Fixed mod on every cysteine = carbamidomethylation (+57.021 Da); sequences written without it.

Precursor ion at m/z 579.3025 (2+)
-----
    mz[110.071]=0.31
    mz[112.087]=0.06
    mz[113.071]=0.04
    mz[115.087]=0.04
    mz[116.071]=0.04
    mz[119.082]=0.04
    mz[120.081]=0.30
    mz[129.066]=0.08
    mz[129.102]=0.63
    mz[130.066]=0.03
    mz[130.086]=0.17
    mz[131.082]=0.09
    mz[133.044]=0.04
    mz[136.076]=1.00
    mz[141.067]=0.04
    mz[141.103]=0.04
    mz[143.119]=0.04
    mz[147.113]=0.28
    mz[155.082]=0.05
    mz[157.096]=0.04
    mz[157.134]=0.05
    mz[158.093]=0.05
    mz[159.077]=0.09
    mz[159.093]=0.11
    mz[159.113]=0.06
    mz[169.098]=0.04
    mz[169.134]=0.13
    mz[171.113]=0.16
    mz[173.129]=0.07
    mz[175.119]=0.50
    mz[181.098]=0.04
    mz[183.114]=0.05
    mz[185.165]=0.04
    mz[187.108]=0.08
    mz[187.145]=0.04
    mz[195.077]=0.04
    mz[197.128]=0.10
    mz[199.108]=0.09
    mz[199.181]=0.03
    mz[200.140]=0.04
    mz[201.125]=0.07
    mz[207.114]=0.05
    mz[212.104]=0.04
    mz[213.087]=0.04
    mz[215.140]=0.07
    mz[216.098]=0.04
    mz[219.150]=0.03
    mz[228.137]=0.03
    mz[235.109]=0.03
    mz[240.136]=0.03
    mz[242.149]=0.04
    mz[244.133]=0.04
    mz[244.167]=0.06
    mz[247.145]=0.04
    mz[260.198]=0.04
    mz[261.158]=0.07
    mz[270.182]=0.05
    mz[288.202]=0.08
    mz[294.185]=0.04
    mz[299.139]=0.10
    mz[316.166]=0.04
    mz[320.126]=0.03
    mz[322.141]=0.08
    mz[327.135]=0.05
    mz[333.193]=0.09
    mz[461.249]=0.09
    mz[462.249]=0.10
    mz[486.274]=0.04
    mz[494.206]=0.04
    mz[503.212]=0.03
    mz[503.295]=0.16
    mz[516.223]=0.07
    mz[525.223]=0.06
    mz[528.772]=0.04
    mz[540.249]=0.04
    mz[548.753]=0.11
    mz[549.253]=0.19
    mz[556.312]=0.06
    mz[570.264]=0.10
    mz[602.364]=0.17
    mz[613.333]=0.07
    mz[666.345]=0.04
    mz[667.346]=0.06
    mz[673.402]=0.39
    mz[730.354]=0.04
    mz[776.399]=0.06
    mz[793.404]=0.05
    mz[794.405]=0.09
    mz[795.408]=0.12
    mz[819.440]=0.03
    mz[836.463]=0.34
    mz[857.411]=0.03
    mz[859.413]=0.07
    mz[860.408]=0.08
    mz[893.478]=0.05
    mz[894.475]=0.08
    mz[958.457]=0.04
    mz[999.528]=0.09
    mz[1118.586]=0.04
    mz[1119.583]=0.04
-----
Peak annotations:
136.076: immonium Y
175.119: y1
673.402: y6
836.463: y7
602.364: y5
503.295: y4
131.082: a2
159.077: b2
999.528: y8
288.202: y2
322.141: b3
112.087: immonium R-NH3
158.093: y1-NH3
141.067: b2-H2O
819.440: y7-NH3
Best match: SAYYAVSQLR 0.99
PTMs: none
Formula: C52H80N14O16
Precursor mass error: +2.4 ppm
Explained intensity: 33%
Bonds covered: 7 of 9
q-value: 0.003
Species: Homo sapiens
Cleavage: one end was not made by the enzyme
Stretches of unproven order: S1-A2, S7-Q8

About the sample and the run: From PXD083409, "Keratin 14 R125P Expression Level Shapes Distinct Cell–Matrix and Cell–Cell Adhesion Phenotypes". The sample derives from Homo sapiens. Conditions of this sample: material: integrin adhesion complexes from keratinocytes; time: 72 h culture; extract: DTBP-crosslinked integrin adhesion complex isolation, in-gel trypsin digestion. Proteins were subjected to digestion with trypsin. The instrument was Q Exactive HF.